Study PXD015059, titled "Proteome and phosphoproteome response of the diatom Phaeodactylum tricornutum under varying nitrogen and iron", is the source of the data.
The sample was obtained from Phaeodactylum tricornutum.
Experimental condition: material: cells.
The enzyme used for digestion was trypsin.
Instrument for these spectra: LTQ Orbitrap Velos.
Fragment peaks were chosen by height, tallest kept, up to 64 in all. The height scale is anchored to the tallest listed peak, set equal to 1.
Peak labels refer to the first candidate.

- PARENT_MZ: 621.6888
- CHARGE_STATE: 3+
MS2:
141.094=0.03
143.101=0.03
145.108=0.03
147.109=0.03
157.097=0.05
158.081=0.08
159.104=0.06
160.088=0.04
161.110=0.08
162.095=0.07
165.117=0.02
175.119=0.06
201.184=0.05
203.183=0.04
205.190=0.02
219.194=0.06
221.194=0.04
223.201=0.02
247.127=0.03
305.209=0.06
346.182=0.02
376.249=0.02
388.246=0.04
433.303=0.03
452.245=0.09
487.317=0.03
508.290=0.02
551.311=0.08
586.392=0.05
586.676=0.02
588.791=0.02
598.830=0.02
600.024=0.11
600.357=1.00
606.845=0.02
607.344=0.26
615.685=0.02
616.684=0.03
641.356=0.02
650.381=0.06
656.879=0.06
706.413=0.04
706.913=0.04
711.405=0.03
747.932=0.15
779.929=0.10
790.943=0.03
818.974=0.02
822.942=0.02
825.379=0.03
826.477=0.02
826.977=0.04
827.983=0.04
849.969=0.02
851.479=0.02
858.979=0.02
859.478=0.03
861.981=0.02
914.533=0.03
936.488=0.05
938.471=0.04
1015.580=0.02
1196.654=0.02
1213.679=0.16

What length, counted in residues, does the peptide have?
Residue count: 11.

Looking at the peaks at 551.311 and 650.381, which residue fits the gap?
The gap equals 99.070 and corresponds to valine (V), which has a residue mass of 99.068.

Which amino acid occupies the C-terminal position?
R, arginine.

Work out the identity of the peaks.
600.36 (parent-CH4SO 3+); 607.34 (y8 2+); 1213.68 (y8); 452.25 (b1); 551.31 (b2); 305.21 (cleaved tag); 650.38 (b3); 656.88 (y9 2+); 175.12 (y1); 706.91 (y10 2+ 13C); 706.41 (y10 2+); 914.53 (y5); 487.32 (b2-CH4SO); 615.69 (parent-H2O 3+); 508.29 (y6 2+); 1015.58 (y6); 598.83 (y8-NH3 2+); 1196.65 (y8-NH3)

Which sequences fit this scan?
[iTRAQ8plex]-M[Oxidation]VVPTTGSYK[iTRAQ8plex]R, 99%

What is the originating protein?
Proteasome subunit alpha type (PHATRDRAFT_5685, B7GCR3), residues 59 to 69.